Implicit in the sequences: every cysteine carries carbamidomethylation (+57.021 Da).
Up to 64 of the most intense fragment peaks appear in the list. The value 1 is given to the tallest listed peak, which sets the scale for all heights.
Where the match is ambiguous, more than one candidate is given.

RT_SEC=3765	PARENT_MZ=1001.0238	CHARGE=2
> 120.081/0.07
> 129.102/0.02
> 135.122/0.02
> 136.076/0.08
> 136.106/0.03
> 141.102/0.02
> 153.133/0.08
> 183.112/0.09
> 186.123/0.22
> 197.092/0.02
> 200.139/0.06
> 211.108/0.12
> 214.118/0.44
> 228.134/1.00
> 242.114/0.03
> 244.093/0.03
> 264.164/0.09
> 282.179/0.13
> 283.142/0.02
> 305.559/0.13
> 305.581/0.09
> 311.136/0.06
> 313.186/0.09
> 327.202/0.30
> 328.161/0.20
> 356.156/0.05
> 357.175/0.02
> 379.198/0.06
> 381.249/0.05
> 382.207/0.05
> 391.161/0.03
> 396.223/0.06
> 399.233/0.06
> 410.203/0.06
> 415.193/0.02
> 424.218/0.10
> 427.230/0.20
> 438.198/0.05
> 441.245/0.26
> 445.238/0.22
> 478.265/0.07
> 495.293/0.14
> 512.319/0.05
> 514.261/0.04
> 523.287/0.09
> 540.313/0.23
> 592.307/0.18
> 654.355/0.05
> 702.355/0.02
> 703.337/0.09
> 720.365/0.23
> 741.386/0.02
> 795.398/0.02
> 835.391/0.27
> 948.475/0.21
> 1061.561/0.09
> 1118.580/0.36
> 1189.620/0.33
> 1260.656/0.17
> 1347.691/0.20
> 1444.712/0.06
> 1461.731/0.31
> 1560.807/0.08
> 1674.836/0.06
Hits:
1. INVNVNSAAGLLDQFYEK[Label:13C(6)] (confidence 99%)
Mods: a heavy SILAC label on K18 | Elemental formula: C83[13C]6H139N23O29 | Theoretical neutral mass: 2000.0310 Da | Mass error: +1.0 ppm | Explained intensity: 87% | Backbone bonds with an ion: 16 of 17 | Source protein: Sushi repeat-containing protein SRPX2 (Srpx2, Q8R054) | Protein's organism: Mus musculus | Precursor neutral mass: 2000.033 Da | Order taken from the database: I1-N2
Peak identities: 228.134 [b(2)]; 214.118 [NV internal]; 1118.580 [y(9)]; 1189.620 [y(10)]; 1461.731 [y(13)]; 327.202 [b(3)]; 835.391 [y(6)]; 441.245 [b(4)]; 540.313 [b(5)]; 720.365 [y(5)]; 186.123 [NV-CO internal]; 445.238 [y(3)]; 948.475 [y(7)]; 1347.691 [y(12)]; 328.161 [NVN internal]; 427.230 [y(3)-H2O]; 592.307 [y(4)]; 1260.656 [y(11)]; 282.179 [y(2)]; 211.108 [b(2)-NH3]; 424.218 [b(4)-NH3]; 313.186 [VNV internal]; 523.287 [b(5)-NH3]; 264.164 [y(2)-H2O]; 703.337 [y(5)-NH3]; 1061.561 [y(8)]; 1560.807 [y(14)]; 136.076 [immonium Y]; 153.133 [y(1)]; 120.081 [immonium F]; 1444.712 [y(13)-NH3]; 200.139 [a(2)]; 311.136 [FY internal]; 1674.836 [y(15)]; 654.355 [b(6)]; 512.319 [a(5)]; 136.106 [y(1)-NH3]; 391.161 [DQF internal]; 244.093 [DQ internal]; 795.398 [b(8)-NH3]; 357.175 [LDQ internal]; 135.122 [y(1)-H2O]; 415.193 [NVNS internal]; 741.386 [b(7)]; 283.142 [FY-CO internal]; 702.355 [y(5)-H2O]

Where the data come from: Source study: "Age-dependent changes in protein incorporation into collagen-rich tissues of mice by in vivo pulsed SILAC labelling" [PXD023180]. This one is from Mus musculus. Sample details: treatment: pulsed SILAC heavy lysine diet. Enzyme: trypsin. The fragmentation method was HCD.